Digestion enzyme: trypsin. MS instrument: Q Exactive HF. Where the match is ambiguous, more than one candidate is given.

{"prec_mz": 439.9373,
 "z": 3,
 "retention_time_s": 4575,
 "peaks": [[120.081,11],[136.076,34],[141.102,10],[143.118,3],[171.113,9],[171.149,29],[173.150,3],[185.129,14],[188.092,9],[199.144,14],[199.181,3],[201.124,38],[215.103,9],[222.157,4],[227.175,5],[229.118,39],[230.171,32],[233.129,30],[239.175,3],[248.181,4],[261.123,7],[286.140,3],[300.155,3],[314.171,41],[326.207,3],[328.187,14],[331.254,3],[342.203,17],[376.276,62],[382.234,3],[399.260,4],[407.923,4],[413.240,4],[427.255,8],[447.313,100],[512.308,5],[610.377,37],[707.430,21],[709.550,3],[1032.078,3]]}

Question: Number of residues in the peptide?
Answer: Residue count: 10.

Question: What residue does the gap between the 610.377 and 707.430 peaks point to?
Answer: The separation is 97.053, consistent with proline (P) at residue mass 97.053.

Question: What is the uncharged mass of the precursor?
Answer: In daltons, 1316.790, from (m/z − 1.00728) × 3.

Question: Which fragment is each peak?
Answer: y1 at 376.276; y2 at 447.313; y3 at 610.377; y4 at 707.430; b2 at 199.144; b3 at 314.171; b4 at 427.255; a2 at 171.149; a4 at 399.260; internal LA at 185.129; internal LL-CO at 199.181; internal DL-CO at 201.124; internal VD at 215.103; internal LL at 227.175; internal DL at 229.118; internal PY-CO at 233.129; internal PY at 261.123; internal VDL at 328.187; internal DLL at 342.203; internal DLLA at 413.240; imm(Y) at 136.076; whole tag at 230.171

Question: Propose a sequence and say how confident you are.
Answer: VVDLLAPYAK[TMT6plex]
How sure: high

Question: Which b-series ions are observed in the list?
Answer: b2, b3 and b4.

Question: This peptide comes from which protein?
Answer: ATP synthase F(1) complex catalytic subunit beta, mitochondrial (Atp5f1b, P56480), residues 189 to 198.